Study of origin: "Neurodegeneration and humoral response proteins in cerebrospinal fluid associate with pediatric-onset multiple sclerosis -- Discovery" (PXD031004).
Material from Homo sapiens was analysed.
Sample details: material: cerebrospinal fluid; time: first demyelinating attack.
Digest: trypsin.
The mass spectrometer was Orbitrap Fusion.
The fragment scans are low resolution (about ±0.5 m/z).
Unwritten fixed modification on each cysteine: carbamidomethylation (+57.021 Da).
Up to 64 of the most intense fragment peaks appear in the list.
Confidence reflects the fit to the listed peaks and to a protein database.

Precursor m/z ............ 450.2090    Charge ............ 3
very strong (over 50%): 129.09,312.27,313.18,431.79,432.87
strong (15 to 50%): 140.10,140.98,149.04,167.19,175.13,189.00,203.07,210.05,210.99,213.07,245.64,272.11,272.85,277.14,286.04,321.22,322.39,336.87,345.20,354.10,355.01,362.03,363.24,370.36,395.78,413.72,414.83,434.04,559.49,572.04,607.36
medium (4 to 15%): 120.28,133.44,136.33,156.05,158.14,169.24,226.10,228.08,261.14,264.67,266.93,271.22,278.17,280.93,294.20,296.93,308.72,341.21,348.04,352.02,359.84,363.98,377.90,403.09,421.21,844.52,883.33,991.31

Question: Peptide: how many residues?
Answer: It has 11 residues.

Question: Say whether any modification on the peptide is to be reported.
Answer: Nope.

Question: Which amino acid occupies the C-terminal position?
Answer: Arginine (R).

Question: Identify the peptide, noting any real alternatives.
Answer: {"TEKFEADTDHR": "probable"}

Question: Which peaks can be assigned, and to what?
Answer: 158.14 y1-NH3; 175.13 y1; 203.07 a2; 213.07 b2-H2O; 294.20 y2-H2O; 312.27 y2; 322.39 y5++; 341.21 b3-H2O